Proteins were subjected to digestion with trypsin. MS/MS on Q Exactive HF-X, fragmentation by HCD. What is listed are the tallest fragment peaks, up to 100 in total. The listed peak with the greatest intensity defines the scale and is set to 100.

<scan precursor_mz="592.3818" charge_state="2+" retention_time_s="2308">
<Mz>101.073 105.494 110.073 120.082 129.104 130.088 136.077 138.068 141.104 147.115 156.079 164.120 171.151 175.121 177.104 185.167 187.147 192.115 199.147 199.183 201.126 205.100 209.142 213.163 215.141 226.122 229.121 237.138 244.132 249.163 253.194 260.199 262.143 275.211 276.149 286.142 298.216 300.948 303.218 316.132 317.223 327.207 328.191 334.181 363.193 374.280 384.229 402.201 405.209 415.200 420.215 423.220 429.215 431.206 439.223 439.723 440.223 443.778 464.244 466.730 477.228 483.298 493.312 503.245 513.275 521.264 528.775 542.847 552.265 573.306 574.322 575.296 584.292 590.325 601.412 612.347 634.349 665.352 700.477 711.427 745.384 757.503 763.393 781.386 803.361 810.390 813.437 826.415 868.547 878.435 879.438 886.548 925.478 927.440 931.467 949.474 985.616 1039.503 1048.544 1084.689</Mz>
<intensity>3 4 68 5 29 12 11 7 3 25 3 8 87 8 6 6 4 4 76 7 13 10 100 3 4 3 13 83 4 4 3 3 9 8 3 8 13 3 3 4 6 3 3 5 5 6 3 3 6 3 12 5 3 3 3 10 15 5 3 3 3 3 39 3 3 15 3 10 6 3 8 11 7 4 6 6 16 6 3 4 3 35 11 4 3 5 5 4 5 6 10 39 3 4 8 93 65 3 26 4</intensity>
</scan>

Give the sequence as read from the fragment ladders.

In neutral form, the 2+ precursor at m/z 592.3818 has a mass of 1182.749 Da.

y series, reading in from the C-terminus, initial value water plus a proton (19.018):
y1 147.115: +128.097 = K
y2 275.211: +128.096 = K
y3 374.280: +99.069 = V
y5 601.412: +227.132 = perhaps A + R, or L/I + N, or Q + V (order unknown)
y6 700.477: +99.065 = V
y7 757.503: +57.026 = G
y8 886.548: +129.045 = E
y9 985.616: +99.068 = V
y10 1084.689: +99.073 = V
Gap from the last y ion to MH+: 99.07 = V

With a proton (1.007) as the starting point, the b ladder from the N-terminus reads:
b2 199.147: +198.140 = perhaps V + V
b3 298.216: +99.069 = V

What the steps support is VVVEGV[227.132]VKK; they leave the rest open.

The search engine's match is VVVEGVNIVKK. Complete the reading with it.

227.132: NI, 227.127 by calculation
Its calculated mass is 1182.734 Da, and the precursor gives 1182.749.

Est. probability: 99%
Interpreted peaks:
* 147.115 = y1
* 275.211 = y2
* 374.280 = y3
* 601.412 = y5
* 700.477 = y6
* 757.503 = y7
* 886.548 = y8
* 443.778 = y8²⁺
* 985.616 = y9
* 493.312 = y9²⁺
* 1084.689 = y10
* 542.847 = y10²⁺
* 199.147 = b2
* 298.216 = b3
* 129.104 = y1-H2O
* 130.088 = y1-NH3
* 171.151 = a2
* 286.142 = internal VEG
* 327.207 = internal VNI
* 328.191 = internal VVE
* 384.229 = internal GVNI
Likely interfering peptide: HVWELTGTDK, charge 2, m/z 593.31; its peaks: b2 237.138, y2 262.143, y3 363.193, y4 420.215, b3 423.220, y5 521.264, b4 552.265, y6 634.349, b5 665.352, y7 763.393, y8 949.474, b9 1039.503, y9 1048.544